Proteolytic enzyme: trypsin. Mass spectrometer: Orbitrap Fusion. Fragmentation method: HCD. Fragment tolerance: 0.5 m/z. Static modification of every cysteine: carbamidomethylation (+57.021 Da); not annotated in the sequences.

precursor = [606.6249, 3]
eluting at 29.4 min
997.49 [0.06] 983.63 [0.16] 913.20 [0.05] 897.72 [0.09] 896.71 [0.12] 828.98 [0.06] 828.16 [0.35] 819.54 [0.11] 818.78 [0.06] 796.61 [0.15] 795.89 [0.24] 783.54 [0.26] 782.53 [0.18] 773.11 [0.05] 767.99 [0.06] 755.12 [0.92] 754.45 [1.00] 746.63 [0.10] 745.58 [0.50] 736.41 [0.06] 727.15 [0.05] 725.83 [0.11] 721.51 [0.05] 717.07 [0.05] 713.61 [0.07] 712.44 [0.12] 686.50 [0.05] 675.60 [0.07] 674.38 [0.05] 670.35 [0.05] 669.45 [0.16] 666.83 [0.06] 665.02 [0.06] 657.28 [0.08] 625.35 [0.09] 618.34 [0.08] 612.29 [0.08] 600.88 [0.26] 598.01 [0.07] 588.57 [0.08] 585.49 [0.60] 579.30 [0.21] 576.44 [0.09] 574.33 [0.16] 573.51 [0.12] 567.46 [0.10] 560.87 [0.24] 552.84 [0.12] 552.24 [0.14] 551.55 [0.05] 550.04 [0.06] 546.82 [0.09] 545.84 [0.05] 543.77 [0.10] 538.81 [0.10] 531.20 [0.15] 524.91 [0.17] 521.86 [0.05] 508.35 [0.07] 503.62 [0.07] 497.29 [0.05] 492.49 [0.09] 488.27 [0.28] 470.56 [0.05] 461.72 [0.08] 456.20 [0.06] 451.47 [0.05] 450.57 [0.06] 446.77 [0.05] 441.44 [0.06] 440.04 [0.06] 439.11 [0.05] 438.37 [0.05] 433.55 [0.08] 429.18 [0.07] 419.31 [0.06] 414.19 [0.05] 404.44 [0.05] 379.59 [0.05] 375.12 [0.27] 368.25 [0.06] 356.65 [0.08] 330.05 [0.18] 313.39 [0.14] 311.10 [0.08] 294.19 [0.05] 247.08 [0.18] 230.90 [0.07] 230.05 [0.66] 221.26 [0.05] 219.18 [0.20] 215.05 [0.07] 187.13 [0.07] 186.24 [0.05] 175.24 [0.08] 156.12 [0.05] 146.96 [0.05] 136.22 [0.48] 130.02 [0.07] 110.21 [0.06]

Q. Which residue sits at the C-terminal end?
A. Arginine, symbol R.

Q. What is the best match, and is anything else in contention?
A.
1) YM[Oxidation]GTNDHSIASHLVTR 99%

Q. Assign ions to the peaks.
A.
ion	m/z
y1	175.24
y3	375.12
y4	488.27
y5	625.35
y5^2	313.39
y6	712.44
y7	783.54
y8	896.71
y9	983.63
y9^2	492.49
y10^2	560.87
y11^2	618.34
y12^2	675.60
y13^2	725.83
y14^2	754.45
y15^2	828.16
b2	311.10
b3	368.25
b8^2	461.72
y14-H2O^2	745.58
precursor-H2O^3	600.88
imm. H	110.21
imm. Y	136.22
y6 iso1	713.61
y8 iso1	897.72

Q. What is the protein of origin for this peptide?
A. Cyclic nucleotide-binding protein (BK022_21830, A0A1S1P1D7), residues 421 to 436; the same sequence is also encoded elsewhere (other genes: 1).

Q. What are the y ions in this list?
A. y1, y3, y4, y5, y6, y7, y8, y9, y10, y11, y12, y13, y14 and y15.